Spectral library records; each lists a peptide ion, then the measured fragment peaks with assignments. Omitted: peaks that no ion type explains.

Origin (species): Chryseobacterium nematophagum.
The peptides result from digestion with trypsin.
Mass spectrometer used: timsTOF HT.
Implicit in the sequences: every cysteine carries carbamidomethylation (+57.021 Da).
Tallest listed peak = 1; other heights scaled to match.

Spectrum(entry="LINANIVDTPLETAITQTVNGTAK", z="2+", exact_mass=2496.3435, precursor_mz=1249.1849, ions=[(412.25,0.233,"b4"),(490.26,0.164,"y5"),(526.30,0.444,"b5"),(589.33,0.109,"y6"),(622.36,0.246,"b6-17"),(639.38,1.000,"b6"),(721.43,0.338,"b7-17"),(738.45,0.452,"b7"),(818.43,0.146,"y8"),(853.48,0.448,"b8"),(919.49,0.644,"y9"),(936.50,0.180,"b9-18"),(954.53,0.552,"b9"),(1032.57,0.240,"y10"),(1204.66,0.180,"y12"),(1240.65,0.100,"p-17^2"),(1293.71,0.164,"b12"),(1543.84,0.314,"y15"),(2271.18,0.417,"y22")])
Conf.: 0.99

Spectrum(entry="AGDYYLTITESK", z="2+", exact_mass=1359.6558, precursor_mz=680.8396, ions=[(244.09,0.084,"b3"),(363.19,0.063,"y3"),(379.16,0.148,"a4"),(407.16,0.095,"b4"),(442.16,0.039,"int(DYY)"),(464.24,0.250,"y4"),(499.18,0.048,"int(GDYY)"),(542.23,0.143,"a5"),(570.22,0.183,"b5"),(577.32,0.184,"y5"),(655.31,0.045,"a6"),(660.35,0.062,"y6-18"),(665.30,0.040,"b6-18"),(678.37,0.810,"y6"),(683.31,0.100,"b6"),(773.45,0.042,"y7-18"),(791.45,1.000,"y7"),(954.51,0.799,"y8"),(1117.58,0.204,"y9")])
Conf.: 0.99

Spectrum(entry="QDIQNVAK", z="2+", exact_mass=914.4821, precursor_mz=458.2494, ions=[(201.13,0.133,"y2-17"),(317.22,0.138,"y3"),(339.16,0.144,"b3-18"),(340.15,0.135,"b3-17"),(414.23,0.146,"y4-17"),(431.26,0.530,"y4"),(449.24,0.847,"p-18^2"),(467.22,0.224,"b4-18"),(542.29,1.000,"y5-17"),(559.32,0.580,"y5"),(581.27,0.843,"b5-18"),(672.40,0.205,"y6"),(680.34,0.442,"b6-18"),(787.43,0.539,"y7")])
Conf.: 0.99

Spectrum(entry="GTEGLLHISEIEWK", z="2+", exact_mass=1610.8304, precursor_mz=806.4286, ions=[(333.19,0.021,"y2"),(440.22,0.020,"b5-18"),(458.23,0.026,"b5"),(462.23,0.029,"y3"),(521.27,0.021,"y8^2"),(553.30,0.038,"b6-18"),(662.87,0.051,"y11^2"),(704.36,0.014,"y5"),(791.39,0.033,"y6"),(821.45,0.018,"b8"),(1037.52,0.015,"b10"),(1041.54,0.083,"y8"),(1154.63,0.056,"y9"),(1279.66,0.042,"b12"),(1453.78,0.040,"y12"),(1611.84,1.000,"p")])
Conf.: 0.99